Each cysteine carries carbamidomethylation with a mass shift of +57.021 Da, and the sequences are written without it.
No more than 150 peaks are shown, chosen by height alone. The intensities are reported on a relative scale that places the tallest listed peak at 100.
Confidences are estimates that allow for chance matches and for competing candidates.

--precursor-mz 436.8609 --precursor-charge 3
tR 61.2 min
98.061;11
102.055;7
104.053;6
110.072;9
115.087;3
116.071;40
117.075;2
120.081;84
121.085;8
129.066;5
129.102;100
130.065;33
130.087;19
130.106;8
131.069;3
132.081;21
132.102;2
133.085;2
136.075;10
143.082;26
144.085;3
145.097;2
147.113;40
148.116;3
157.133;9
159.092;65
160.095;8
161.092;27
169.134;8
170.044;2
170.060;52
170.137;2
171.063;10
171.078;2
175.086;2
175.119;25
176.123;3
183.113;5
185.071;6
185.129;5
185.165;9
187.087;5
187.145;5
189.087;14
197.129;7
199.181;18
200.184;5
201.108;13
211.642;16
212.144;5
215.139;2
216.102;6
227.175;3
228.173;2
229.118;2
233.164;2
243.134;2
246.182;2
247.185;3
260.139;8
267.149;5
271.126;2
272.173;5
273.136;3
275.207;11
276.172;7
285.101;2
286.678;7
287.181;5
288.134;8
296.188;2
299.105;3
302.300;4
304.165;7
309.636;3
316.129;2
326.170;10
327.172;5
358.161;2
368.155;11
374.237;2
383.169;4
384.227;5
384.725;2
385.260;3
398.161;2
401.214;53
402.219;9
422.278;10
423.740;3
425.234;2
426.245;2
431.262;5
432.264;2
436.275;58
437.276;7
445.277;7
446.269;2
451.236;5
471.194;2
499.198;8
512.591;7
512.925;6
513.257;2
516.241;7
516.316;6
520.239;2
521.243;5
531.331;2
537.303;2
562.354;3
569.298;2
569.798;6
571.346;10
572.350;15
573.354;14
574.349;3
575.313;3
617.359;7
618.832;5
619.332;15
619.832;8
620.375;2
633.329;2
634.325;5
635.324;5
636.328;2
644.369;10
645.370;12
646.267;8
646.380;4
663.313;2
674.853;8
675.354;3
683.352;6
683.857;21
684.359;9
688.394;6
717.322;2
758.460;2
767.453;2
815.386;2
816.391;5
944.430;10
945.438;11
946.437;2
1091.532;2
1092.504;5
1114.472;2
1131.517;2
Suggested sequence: TEHMFFDPER
Certainty: 0.99
Explained intensity: 19% | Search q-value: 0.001 | Observed mass: 1307.561 Da | Order taken from the database: T1-H3
Annotated peaks: y1 (175.119); y2 (304.165); y3 (401.214); y3++ (201.108); y4 (516.241); y5 (663.313); b3 (368.155); b4 (499.198); b5 (646.267); immonium E (102.055); immonium M (104.053); immonium H (110.072); immonium F (120.081); immonium F iso1 (121.085); y1 iso1 (176.123); y3 iso1 (402.219)

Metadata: Peptides were generated by digestion with trypsin.